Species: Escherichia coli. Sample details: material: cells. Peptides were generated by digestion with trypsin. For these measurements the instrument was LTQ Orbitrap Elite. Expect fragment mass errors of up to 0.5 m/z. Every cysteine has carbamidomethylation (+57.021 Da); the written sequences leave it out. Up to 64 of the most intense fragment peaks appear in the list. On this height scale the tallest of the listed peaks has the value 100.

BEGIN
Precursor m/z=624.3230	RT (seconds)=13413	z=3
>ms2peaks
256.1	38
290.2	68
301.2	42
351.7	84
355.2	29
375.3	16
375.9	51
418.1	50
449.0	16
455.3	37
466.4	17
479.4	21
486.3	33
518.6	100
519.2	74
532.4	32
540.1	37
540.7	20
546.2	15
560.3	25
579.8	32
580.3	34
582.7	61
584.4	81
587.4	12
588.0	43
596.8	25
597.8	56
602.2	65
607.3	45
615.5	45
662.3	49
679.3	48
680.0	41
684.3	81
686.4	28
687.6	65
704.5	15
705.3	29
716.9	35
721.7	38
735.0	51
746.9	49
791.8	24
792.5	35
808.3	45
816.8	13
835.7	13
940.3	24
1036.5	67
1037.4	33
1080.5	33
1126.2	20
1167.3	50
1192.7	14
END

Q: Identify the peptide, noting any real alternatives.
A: AALFTTVMPFIFNYVH (0.99)

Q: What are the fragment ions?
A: 256.1 = b3+, 418.1 = y3+ or b8++, 518.6 = y8++, 540.1 = b10++, 584.4 = y9++, 588.0 = b11-H2O++, 596.8 = b11++, 679.3 = y5+, 684.3 = y11++, 686.4 = b7-H2O+, 735.0 = y12++, 808.3 = y13++, 1036.5 = y8+, 1037.4 = y8+ iso1, 1192.7 = b11+

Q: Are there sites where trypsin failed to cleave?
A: None present.

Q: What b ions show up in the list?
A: b3, b10 and b11.